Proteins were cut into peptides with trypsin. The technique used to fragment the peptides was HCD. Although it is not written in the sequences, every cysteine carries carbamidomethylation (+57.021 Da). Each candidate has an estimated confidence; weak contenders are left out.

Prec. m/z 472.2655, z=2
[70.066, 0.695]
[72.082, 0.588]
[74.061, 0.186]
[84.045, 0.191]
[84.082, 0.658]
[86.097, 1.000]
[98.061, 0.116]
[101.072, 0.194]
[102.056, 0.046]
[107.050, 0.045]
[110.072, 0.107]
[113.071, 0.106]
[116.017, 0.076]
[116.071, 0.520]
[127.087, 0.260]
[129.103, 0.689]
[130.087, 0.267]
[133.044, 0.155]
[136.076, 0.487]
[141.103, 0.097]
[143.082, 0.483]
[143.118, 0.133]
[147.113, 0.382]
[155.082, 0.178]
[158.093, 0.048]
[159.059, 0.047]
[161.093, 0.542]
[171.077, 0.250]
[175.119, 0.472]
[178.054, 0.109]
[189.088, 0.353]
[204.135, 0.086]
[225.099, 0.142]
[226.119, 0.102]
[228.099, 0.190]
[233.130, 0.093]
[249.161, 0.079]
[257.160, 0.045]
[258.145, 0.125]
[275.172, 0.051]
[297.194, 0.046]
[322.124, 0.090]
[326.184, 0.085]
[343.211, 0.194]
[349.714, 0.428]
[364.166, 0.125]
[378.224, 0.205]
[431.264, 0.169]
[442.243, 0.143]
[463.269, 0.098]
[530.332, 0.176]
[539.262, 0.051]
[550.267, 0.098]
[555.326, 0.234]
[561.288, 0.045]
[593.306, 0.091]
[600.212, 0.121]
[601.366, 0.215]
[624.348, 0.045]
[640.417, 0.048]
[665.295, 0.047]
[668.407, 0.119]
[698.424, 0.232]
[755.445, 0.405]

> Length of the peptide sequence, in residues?
A total of 10 residues.

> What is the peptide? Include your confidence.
{"STGPAVNGLK": 0.99}

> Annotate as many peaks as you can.
* 70.066 = imm(P)
* 72.082 = imm(V)
* 74.061 = imm(T)
* 84.082 = imm(K-NH3)
* 86.097 = imm(L/I)
* 127.087 = GP-CO internal
* 129.103 = y1-H2O
* 130.087 = y1-NH3
* 147.113 = y1
* 155.082 = GP internal
* 161.093 = a2
* 171.077 = b2-H2O
* 189.088 = b2
* 226.119 = GPA internal
* 228.099 = b3-H2O
* 349.714 = y7++
* 378.224 = y8++
* 431.264 = y4
* 530.332 = y5
* 601.366 = y6
* 698.424 = y7
* 755.445 = y8